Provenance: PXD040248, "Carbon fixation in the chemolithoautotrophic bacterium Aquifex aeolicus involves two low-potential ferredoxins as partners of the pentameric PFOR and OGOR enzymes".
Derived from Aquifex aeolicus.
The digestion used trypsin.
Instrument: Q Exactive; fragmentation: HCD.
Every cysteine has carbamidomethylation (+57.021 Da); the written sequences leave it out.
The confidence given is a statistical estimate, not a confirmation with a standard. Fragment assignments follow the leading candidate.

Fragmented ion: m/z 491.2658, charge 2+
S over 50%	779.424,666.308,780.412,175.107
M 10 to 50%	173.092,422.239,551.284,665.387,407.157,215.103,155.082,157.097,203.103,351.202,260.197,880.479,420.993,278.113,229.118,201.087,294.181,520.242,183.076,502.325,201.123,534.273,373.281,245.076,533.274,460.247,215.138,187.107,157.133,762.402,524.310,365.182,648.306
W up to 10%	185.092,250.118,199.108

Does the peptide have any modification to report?
None to report.

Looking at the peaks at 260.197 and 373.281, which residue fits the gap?
The observed gap, 113.084, agrees with the residue mass of leucine or isoleucine (L/I), 113.084.

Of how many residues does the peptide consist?
A total of 8 residues.

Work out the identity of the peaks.
y2 +LK (260.197), y3 +I (373.281), y4 +E (502.325), y5 +Y (665.387), y6 +N (779.424), y7 +T (880.479), b2 +TT (203.103), y6-NH3 (762.402), b2-H2O (185.092), a2 (175.107), NYE internal (407.157), NYEI internal (520.242)

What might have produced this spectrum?
TTNYEILK
Conf.: 0.99

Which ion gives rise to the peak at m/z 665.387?
m/z 665.387 is due to y5, that is, the last 5 residues (YEILK), charge 1+.

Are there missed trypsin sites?
No site was missed.

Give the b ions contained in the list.
b2.

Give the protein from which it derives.
Rieske-I iron sulfur protein (petA, O66460), residues 93 to 100.